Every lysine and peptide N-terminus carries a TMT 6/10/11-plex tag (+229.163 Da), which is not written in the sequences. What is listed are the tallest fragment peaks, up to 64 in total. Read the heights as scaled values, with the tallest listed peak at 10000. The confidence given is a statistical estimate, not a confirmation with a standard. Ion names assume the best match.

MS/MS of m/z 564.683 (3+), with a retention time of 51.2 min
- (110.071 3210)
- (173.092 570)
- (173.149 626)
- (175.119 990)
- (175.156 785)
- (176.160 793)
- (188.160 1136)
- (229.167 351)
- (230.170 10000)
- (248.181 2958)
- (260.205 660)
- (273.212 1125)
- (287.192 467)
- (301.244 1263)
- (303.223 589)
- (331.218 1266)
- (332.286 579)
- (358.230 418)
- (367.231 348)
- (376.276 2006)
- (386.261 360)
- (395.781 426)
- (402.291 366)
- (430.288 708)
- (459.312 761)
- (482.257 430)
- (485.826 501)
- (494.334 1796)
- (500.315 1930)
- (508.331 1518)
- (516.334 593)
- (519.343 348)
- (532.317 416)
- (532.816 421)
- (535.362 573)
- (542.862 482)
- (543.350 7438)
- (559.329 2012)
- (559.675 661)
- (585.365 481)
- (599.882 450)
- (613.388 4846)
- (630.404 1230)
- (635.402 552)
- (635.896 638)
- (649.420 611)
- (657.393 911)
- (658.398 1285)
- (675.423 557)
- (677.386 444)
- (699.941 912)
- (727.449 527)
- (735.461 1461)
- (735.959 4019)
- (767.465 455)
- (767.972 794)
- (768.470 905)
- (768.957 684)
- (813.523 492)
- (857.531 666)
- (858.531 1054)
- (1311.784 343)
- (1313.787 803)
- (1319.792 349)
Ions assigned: 376.28 y1 | 677.39 y4 | 331.22 b1 | 430.29 b2 | 559.33 b3 | 658.40 b4 | 508.33 b5^2+ | 585.37 b7^2+ | 459.31 y2-64 | 516.33 y3-64 | 613.39 y4-64 | 303.22 a1 | 402.29 a2 | 630.40 a4 | 543.35 precursor-64^3+ | 230.17 intact tag
Assignment: TVEVKPGM[Oxidation]K (90%)
Formula: C67[13C]12H137N14[15N]3O20S; Calculated mass: 1691.0260 Da; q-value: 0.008; Measured neutral mass: 1691.027 Da; Order not shown by the fragments: P6-G7

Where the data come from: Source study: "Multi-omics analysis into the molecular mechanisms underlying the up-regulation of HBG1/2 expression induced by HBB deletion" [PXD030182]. This sample is of Homo sapiens origin. The sample: strain: HUDEP2; material: cells; mixed conditions: wild type and HBB knockout. Digestion was done with trypsin. Mass spectrometer LTQ Orbitrap, fragmentation HCD.